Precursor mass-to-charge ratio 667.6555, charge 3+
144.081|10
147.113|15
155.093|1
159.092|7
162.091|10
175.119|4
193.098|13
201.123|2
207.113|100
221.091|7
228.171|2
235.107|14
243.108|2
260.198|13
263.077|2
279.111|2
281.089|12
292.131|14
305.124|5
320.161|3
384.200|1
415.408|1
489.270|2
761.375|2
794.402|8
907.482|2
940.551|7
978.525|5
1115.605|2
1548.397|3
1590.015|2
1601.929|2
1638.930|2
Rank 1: SFGYVTC[+57.0215]AHAISFANDLK [0.99]
Modifications: carbamidomethylation on C7; Elemental formula: C90H133N23O27S; Intensity explained: 72%; Bonds covered: 9 of 17; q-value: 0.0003; Protein match: OPT oligopeptide transporter (SMACR_03063, A0A8S8ZU29); Taxon: Sordaria macrospora; Precursor neutral mass: 1999.945 Da; Order taken from the database: S1-F2, Y4-A8, S12-A14, N15-D16
Assignments: 147.11: y1, 193.10: int(GY-28), 201.12: int(VT), 207.11: a2, 221.09: int(GY), 235.11: b2, 260.20: y2, 292.13: b3, 320.16: int(GYV), 489.27: y4, 794.40: y7, 907.48: y8, 978.53: y9, 1115.61: y10

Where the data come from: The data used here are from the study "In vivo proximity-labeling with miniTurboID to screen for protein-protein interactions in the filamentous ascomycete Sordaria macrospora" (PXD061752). Sample: Sordaria macrospora. The digesting enzyme was trypsin. The spectra were recorded on Q Exactive HF. Multiply charged fragments may be listed at their singly charged m/z, since the data were charge-deconvoluted.